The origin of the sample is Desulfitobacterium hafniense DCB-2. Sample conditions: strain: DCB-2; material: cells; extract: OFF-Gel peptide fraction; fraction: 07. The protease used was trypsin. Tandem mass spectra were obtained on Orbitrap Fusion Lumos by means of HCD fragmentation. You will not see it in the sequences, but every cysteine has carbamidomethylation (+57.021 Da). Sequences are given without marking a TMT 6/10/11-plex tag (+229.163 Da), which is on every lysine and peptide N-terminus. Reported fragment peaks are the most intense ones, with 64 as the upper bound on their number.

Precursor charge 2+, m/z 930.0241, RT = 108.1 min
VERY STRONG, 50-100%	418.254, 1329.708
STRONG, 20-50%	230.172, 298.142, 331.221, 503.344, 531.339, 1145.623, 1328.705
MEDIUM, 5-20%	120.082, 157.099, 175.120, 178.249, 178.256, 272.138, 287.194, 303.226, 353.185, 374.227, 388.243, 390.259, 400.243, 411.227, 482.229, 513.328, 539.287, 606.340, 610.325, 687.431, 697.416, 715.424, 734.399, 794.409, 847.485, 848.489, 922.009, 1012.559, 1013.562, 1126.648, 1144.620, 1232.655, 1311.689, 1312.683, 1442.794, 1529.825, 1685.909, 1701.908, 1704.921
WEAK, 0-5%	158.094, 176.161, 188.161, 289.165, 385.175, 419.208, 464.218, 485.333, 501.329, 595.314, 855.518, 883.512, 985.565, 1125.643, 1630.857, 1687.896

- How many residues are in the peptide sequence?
  Length: 15 residues.

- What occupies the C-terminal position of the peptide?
  R, that is, arginine.

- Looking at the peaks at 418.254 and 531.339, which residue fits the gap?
  It works out to 113.085, which fits leucine or isoleucine (L/I) (residue mass 113.084).

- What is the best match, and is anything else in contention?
  TSLPSPAEIQAVFNR
Confidence in the match: 0.99

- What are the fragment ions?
  imm(F) (120.082), y1-NH3 (158.094), y1 (175.120), whole tag (230.172), y2-NH3 (272.138), y2 (289.165), int PAE (298.142), a1 (303.226), b1 (331.221), int PSPA (353.185), int SPAE (385.175), a2 (390.259), b2-H2O (400.243), int PAEI (411.227), b2 (418.254), y3-NH3 (419.208), int PSPAE (482.229), a3 (503.344), b3-H2O (513.328), b3 (531.339), int PAEIQ (539.287), int PSPAEI (595.314), y5 (606.340), int PAEIQA (610.325), a5 (687.431), b5-H2O (697.416), b5 (715.424), y6 (734.399), y7 (847.485), y7 13C (848.489), a7 (855.518), b7 (883.512), b8 (1012.559), b8 13C (1013.562), b9 (1125.643), y10 (1144.620), y12-NH3 (1311.689), y12-NH3 13C (1312.683), y12 (1328.705)

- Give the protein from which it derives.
  DegV family protein (Dhaf_2816, B8FXC1), residues 68 to 82.

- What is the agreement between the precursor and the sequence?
  The expected m/z is 930.0149, making the error +9.9 ppm.